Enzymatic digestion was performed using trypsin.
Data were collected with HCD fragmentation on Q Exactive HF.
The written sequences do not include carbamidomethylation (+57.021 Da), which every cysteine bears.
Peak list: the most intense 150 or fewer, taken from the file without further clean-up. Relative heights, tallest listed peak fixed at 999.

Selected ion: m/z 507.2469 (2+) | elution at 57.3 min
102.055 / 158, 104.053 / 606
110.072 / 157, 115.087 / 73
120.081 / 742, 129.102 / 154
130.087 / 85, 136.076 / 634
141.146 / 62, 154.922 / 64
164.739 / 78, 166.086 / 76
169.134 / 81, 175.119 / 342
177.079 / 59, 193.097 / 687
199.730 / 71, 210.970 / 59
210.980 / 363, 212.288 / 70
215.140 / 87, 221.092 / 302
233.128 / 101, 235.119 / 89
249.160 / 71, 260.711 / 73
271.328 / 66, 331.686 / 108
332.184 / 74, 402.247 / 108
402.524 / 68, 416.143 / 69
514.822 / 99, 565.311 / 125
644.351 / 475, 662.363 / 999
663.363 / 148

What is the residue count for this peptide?
Its length is 8 residues.

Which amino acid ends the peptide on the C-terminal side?
The residue is arginine (R).

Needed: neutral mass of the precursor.
1012.479 Da [(m/z − 1.00728) × 2].

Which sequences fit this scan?
GYMPYLNR 0.99

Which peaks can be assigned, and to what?
175.119 y1
402.247 y3
565.311 y4
662.363 y5
331.686 y5 2+
221.092 b2
193.097 a2
104.053 immonium M
136.076 immonium Y
332.184 y5 2+ isotope
663.363 y5 isotope

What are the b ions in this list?
b2.

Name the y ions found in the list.
y1, y3, y4 and y5.

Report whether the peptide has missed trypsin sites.
There are none.